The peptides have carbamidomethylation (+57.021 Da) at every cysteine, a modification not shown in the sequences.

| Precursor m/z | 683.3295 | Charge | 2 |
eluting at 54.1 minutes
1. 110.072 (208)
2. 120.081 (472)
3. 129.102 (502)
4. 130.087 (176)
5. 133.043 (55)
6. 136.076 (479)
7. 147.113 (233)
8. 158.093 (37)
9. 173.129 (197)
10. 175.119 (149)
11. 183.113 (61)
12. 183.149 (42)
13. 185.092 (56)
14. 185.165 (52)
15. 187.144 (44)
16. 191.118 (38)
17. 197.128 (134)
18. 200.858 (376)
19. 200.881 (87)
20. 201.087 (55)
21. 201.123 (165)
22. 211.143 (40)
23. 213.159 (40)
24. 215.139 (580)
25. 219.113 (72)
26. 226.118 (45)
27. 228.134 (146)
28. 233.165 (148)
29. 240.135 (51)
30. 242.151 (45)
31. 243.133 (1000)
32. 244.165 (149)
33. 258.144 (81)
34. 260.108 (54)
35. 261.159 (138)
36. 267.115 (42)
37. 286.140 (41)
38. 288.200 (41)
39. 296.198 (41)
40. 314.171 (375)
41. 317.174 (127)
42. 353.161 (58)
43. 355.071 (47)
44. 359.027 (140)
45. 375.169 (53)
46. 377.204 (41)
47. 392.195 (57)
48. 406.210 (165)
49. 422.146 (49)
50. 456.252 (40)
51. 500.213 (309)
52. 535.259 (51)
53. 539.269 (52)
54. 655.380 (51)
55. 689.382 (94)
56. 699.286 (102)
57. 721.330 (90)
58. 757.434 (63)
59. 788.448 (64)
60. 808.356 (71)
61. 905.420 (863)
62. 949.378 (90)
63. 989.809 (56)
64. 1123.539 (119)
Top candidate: LEAFPSWEMQK, probability 0.99
Modified residues: none; Elemental formula: C63H92N14O18S; Intensity explained: 56%; Bonds covered: 8 of 10; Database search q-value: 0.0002; Source protein: Protein yellow (724293, A0A7M7GX53); Position in protein: 96-106; Organism: Apis mellifera; Neutral mass: 1364.644 Da; Order taken from the database: L1-E2, M9-Q10
Identified fragments: 120.081: immonium F, 129.102: y1-H2O+, 130.087: y1-NH3+, 147.113: y1+, 185.092: PS internal, 191.118: AF-CO internal, 201.087: EA internal, 215.139: a2+, 219.113: AF internal, 243.133: b2+, 258.144: y2-NH3+, 260.108: MQ internal, 314.171: b3+, 406.210: y3+, 500.213: PSWE internal, 535.259: y4+, 721.330: y5+, 808.356: y6+, 905.420: y7+, 1123.539: y9+

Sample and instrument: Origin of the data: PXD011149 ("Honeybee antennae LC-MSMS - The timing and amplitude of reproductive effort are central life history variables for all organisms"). Sampled organism(s): Apis mellifera. The digestion used trypsin. Instrument: Q Exactive.